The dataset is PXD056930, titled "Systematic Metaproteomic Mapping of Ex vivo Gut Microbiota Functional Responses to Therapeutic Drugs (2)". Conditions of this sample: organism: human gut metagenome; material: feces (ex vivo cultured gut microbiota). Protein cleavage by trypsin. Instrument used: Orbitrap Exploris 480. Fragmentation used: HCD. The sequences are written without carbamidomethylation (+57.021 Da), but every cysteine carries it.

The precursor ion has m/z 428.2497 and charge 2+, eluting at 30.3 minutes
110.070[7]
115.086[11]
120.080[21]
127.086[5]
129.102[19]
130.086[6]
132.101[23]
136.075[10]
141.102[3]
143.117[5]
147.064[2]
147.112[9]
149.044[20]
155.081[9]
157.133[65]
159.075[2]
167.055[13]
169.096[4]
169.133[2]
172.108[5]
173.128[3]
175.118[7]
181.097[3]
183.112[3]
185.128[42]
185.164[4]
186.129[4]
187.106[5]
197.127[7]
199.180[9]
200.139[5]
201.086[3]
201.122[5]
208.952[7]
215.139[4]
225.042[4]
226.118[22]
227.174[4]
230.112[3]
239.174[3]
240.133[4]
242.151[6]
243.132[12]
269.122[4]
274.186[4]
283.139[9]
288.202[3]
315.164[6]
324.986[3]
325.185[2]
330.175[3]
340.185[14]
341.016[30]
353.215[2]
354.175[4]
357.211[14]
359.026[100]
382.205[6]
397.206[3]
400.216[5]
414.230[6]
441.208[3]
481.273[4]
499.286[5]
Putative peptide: ALVSAGPQL - high
Theoretical neutral mass: 854.4862 Da | Intensity explained: 36% | Bond coverage: 4 of 8 | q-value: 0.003 | Observed mass: 854.485 Da | Residues the ladder does not order: A1-L2, V3-A5, P7-Q8
Annotated peaks:
132.101  y1
157.133  a2
185.128  b2
186.129  b2 13C
226.118  AGP internal
243.132  y2-17
283.139  GPQ internal
315.164  VSAG internal
340.185  y3-17
353.215  b4-18
354.175  AGPQ internal
357.211  y3
397.206  y4-17
414.230  y4
481.273  b6-18
499.286  b6